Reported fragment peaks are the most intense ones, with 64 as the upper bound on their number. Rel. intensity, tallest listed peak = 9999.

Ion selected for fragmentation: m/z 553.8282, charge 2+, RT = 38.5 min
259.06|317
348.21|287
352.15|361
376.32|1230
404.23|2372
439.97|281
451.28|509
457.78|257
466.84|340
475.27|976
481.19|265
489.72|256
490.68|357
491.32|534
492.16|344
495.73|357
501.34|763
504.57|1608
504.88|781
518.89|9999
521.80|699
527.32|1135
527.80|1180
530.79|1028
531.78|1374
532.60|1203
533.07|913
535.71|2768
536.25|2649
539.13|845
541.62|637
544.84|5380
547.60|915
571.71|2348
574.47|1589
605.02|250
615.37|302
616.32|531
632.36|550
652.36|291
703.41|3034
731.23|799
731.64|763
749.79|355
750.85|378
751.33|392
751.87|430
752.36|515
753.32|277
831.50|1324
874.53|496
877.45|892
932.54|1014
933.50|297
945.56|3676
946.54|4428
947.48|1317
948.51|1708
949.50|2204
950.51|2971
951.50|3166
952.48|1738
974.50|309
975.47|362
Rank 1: [+304.2071]-AVVEQTR
Certainty: 99%
PTMs: a TMTpro tag on the N-terminus
Chemical formula: C41[13C]7H84N12[15N]2O15
Bonds covered: 6 of 6
Protein: TIM-barrel signal transduction protein (KY5_0241c, A0A291Q0J3)
Protein's organism: Streptomyces formicae
Fragment assignments: 348.21 a1, 376.32 b1, 404.23 y3, 475.27 b2, 544.84 parent-18^2+, 574.47 b3, 615.37 y5-17, 632.36 y5, 703.41 b4, 831.50 b5, 932.54 b6, 933.50 b6 iso1

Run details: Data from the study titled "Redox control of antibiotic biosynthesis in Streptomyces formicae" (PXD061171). Biological source: Streptomyces formicae. Recorded for this sample: material: whole-cell biomass; medium: SFM agar; time: 5 days growth. enzyme=trypsin. The mass spectrometer used was Orbitrap Eclipse, with CID as the fragmentation method. MS2 resolution: low (0.5 m/z tolerance).